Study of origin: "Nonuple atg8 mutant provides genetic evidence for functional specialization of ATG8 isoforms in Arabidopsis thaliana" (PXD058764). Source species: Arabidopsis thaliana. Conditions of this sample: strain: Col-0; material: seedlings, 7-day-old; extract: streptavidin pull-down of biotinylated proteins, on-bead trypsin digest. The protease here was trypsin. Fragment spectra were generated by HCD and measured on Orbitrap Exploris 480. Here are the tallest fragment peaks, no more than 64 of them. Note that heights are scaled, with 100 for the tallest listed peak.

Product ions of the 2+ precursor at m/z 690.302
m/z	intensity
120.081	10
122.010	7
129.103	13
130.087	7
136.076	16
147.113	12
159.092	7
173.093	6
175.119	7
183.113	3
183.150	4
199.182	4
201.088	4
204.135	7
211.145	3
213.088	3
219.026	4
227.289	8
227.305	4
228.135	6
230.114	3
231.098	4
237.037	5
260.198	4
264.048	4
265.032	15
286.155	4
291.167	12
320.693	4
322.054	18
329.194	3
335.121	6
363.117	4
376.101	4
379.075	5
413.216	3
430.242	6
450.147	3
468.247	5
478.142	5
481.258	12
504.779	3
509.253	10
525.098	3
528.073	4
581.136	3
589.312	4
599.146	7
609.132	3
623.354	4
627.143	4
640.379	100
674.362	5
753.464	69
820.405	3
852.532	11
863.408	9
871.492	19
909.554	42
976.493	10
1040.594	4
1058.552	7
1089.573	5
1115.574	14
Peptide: C[Methylthio]DGC[Methylthio]GVLPITGPR
P(correct): 99%
Modifications: methylthio (MMTS) blocking on C1 and methylthio (MMTS) blocking on C4
Chemical formula: C55H94N16O17S4
Calculated monoisotopic mass: 1378.5866 Da
Share of listed intensity explained: 58%
Backbone bonds with an ion: 9 of 12
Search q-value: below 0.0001
Order not shown by the fragments: C1-D2, P8-I9, G11-P12
Peak annotations: 175.119 -> y1 | 329.194 -> y3 | 430.242 -> y4 | 640.379 -> y6 | 320.693 -> y6 2+ | 753.464 -> y7 | 852.532 -> y8 | 909.554 -> y9 | 1058.552 -> y10 | 1115.574 -> y11 | 265.032 -> b2 | 322.054 -> b3 | 528.073 -> b5 | 627.143 -> b6 | 413.216 -> y4-NH3 | 623.354 -> y6-NH3 | 609.132 -> b6-H2O | 122.010 -> a1 | 237.037 -> a2 | 599.146 -> a6 | 183.150 -> internal-LP-CO | 211.145 -> internal-LP | 264.048 -> internal-GC[Methylthio]G | 363.117 -> internal-GC[Methylthio]GV | 379.075 -> internal-DGC[Methylthio]G